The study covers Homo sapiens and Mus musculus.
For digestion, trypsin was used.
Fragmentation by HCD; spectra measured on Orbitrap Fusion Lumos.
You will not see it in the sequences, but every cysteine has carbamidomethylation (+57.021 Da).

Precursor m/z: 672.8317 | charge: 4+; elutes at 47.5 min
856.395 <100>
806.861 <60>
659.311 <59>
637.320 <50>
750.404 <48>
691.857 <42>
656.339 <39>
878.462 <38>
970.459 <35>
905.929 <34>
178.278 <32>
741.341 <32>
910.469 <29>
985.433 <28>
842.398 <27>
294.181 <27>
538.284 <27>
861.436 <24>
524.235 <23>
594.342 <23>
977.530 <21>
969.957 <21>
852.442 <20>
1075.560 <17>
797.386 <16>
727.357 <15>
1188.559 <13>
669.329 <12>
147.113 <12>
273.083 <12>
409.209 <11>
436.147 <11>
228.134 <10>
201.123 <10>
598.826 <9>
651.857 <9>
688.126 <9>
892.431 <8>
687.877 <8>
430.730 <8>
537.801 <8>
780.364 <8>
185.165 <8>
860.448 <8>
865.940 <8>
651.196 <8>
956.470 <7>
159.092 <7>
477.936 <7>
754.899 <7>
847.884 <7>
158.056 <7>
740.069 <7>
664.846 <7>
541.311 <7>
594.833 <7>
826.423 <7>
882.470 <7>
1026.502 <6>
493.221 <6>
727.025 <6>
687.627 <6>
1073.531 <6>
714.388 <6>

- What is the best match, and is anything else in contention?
  SVRNSDPNDPNREMVVQLLDDFK (0.99)

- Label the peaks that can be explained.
  147.113: y1
294.181: y2
409.209: y3
524.235: y4
637.320: y5
750.404: y6
878.462: y7
977.530: y8
852.442: y14++
659.311: b6
985.433: b9
493.221: b9++
741.341: b13++
806.861: b14++
856.395: b15++
905.929: b16++
969.957: b17++
1026.502: b18++
860.448: y7-H2O
861.436: y7-NH3
430.730: y7-H2O++
847.884: b15-NH3++
228.134: internal-VQ
727.357: internal-PNREMV
970.459: b17++ isotope